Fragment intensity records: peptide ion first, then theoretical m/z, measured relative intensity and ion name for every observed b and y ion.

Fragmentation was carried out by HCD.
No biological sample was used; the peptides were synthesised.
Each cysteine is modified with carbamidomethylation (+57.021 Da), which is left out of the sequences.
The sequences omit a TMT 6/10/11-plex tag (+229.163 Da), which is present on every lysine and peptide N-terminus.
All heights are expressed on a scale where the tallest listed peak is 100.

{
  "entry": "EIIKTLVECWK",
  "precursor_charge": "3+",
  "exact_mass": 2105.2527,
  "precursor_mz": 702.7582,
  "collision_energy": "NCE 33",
  "ions": [[359.213, 24, "b1"], [376.276, 51, "y1"], [471.823, 27, "b4++"], [472.297, 16, "b2"], [522.347, 28, "b5++"], [562.355, 27, "y2"], [578.889, 100, "b6++"], [585.381, 12, "b3"], [628.423, 70, "b7++"], [692.944, 54, "b8++"], [722.386, 41, "y3"], [761.447, 18, "y8++"], [772.960, 26, "b9++"], [817.989, 19, "y9++"], [851.428, 50, "y4"], [874.531, 23, "y10++"], [950.497, 38, "y5"], [1063.581, 9, "y6"], [1164.628, 7, "y7"]]
}

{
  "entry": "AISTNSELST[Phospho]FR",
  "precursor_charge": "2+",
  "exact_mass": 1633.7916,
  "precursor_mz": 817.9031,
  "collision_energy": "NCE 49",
  "ions": [[175.119, 56, "y1"], [301.207, 100, "b1"], [322.187, 30, "y2"], [414.291, 41, "b2"], [501.323, 28, "b3"], [602.371, 15, "b4"], [716.414, 19, "b5"], [803.446, 10, "b6"], [932.489, 6, "b7"]]
}

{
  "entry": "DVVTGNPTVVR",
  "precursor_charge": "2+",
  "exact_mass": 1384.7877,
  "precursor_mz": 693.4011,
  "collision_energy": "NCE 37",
  "ions": [[175.119, 100, "y1"], [274.187, 4, "y2"], [345.197, 68, "b1"], [373.256, 4, "y3"], [444.266, 44, "b2"], [543.334, 35, "b3"], [571.356, 16, "y5"], [644.382, 16, "b4"], [685.399, 10, "y6"], [701.403, 24, "b5"], [742.421, 15, "y7"], [815.446, 68, "b6"], [843.468, 28, "y8"], [912.499, 3, "b7"], [942.537, 44, "y9"], [1013.547, 12, "b8"], [1041.605, 38, "y10"], [1112.615, 7, "b9"]]
}

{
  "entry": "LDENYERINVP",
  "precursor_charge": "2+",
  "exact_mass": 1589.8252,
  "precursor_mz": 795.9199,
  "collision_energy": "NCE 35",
  "ions": [[116.071, 18, "y1"], [215.139, 5, "y2"], [343.254, 21, "b1"], [458.281, 55, "b2"], [567.283, 3, "y9++"], [575.291, 34, "b7++"], [587.324, 16, "b3"], [598.367, 21, "y5"], [631.833, 7, "b8++"], [688.854, 100, "b9++"], [701.367, 27, "b4"], [727.410, 5, "y6"], [738.388, 58, "b10++"], [864.430, 26, "b5"], [890.473, 6, "y7"], [993.473, 21, "b6"], [1004.516, 13, "y8"], [1133.559, 40, "y9"], [1149.574, 2, "b7"], [1248.585, 20, "y10"], [1376.701, 3, "b9"]]
}

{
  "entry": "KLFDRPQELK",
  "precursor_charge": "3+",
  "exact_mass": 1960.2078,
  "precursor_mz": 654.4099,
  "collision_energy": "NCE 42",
  "ions": [[294.218, 10, "b1++"], [350.760, 10, "b2++"], [376.276, 100, "y1"], [422.260, 9, "y5++"], [424.294, 7, "b3++"], [481.807, 66, "b4++"], [489.360, 53, "y2"], [500.311, 79, "y6++"], [557.825, 5, "y7++"], [559.858, 26, "b5++"], [587.428, 43, "b1"], [608.384, 12, "b6++"], [618.402, 28, "y3"], [631.359, 5, "y8++"], [687.901, 14, "y9++"], [700.512, 12, "b2"], [736.935, 21, "b8++"], [746.461, 16, "y4"], [793.477, 7, "b9++"], [843.514, 84, "y5"], [847.581, 7, "b3"], [962.608, 47, "b4"], [999.615, 17, "y6"]]
}

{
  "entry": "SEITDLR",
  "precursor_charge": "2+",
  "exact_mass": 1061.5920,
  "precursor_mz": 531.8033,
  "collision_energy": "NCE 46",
  "ions": [[175.119, 98, "y1"], [288.203, 100, "y2"], [317.202, 11, "b1"], [403.230, 1, "y3"], [446.245, 37, "b2"], [504.278, 1, "y4"], [559.329, 10, "b3"], [617.362, 2, "y5"], [660.377, 5, "b4"], [746.404, 1, "y6"], [775.404, 18, "b5"]]
}

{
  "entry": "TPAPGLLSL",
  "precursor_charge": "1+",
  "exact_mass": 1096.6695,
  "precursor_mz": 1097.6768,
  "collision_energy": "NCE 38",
  "ions": [[219.134, 6, "y2"], [331.218, 100, "b1"], [332.218, 3, "y3"], [428.271, 6, "b2"], [499.308, 69, "b3"], [596.361, 2, "b4"], [599.376, 38, "y6"], [653.382, 23, "b5"], [670.413, 3, "y7"], [766.466, 19, "b6"], [767.466, 6, "y8"], [879.550, 8, "b7"], [966.582, 3, "b8"]]
}

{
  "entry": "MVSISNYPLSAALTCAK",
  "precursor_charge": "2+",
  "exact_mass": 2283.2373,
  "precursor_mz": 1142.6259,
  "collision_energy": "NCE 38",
  "ions": [[361.211, 74, "b1"], [376.276, 67, "y1"], [447.313, 27, "y2"], [460.279, 54, "b2"], [547.311, 100, "b3"], [607.344, 36, "y3"], [660.395, 42, "b4"], [708.391, 56, "y4"], [747.427, 38, "b5"], [821.475, 28, "y5"], [861.470, 72, "b6"], [892.512, 26, "y6"], [963.549, 20, "y7"], [1024.533, 59, "b7"], [1050.582, 34, "y8"], [1163.666, 6, "y9"], [1260.718, 62, "y10"], [1321.702, 11, "b10"], [1423.782, 12, "y11"], [1463.777, 9, "b12"], [1537.825, 7, "y12"]]
}

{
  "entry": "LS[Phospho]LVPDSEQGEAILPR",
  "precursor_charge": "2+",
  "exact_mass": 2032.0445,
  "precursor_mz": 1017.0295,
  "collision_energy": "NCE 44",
  "ions": [[175.119, 49, "y1"], [272.172, 72, "y2"], [343.254, 100, "b1"], [385.256, 26, "y3"], [510.253, 9, "b2"], [569.377, 62, "y5"], [623.337, 4, "b3"], [698.420, 5, "y6"], [722.405, 28, "b4"], [755.441, 15, "y7"], [883.500, 27, "y8"], [1012.542, 8, "y9"], [1099.574, 77, "y10"], [1214.601, 6, "y11"], [1311.654, 49, "y12"], [1410.722, 6, "y13"], [1523.806, 4, "y14"]]
}

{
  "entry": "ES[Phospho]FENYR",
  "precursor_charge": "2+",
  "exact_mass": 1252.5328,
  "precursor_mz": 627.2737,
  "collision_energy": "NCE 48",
  "ions": [[175.119, 100, "y1"], [338.182, 23, "y2"], [359.213, 45, "b1"], [452.225, 26, "y3"], [526.211, 3, "b2"], [581.268, 5, "y4"], [728.336, 5, "y5"]]
}

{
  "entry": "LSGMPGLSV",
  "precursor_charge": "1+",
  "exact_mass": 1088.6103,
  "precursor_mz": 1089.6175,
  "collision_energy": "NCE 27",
  "ions": [[343.254, 10, "b1"], [430.286, 10, "b2"], [472.277, 21, "y5"], [487.308, 11, "b3"], [603.317, 2, "y6"], [618.348, 100, "b4"], [715.401, 3, "b5"], [747.371, 2, "y8"], [772.422, 8, "b6"], [885.507, 27, "b7"], [972.539, 14, "b8"]]
}